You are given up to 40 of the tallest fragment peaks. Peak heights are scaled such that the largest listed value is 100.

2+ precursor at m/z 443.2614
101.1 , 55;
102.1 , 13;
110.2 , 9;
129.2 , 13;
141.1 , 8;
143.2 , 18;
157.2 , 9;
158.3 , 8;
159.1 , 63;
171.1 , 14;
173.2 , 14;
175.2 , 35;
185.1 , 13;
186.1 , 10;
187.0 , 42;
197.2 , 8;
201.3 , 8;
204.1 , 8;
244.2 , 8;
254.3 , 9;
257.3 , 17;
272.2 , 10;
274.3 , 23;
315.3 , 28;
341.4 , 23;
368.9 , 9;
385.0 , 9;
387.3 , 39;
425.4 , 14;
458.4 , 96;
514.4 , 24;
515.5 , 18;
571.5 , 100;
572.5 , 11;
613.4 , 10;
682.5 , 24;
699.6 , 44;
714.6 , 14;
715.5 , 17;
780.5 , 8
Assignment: DAQLAIVR [99%]
Modifications: none
Chemical formula: C38H68N12O12
Backbone bonds with an ion: 6 of 7
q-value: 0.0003
Protein: FAD-dependent oxidoreductase 2 FAD-binding domain-containing protein (DR_A0238, Q9RYS0)
Residues: 442-449
Species: Deinococcus radiodurans
Observed mass: 884.508 Da
Peak assignments: 571.5 -> y5, 458.4 -> y4, 159.1 -> a2, 699.6 -> y6, 187.0 -> b2, 387.3 -> y3, 175.2 -> y1, 315.3 -> b3, 682.5 -> y6-NH3, 274.3 -> y2, 257.3 -> y2-NH3, 572.5 -> y5 isotope, 157.2 -> y1-H2O

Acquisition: The proteins underwent trypsin digestion. Peptides were fragmented with HCD. Expect fragment mass errors of up to 0.5 m/z.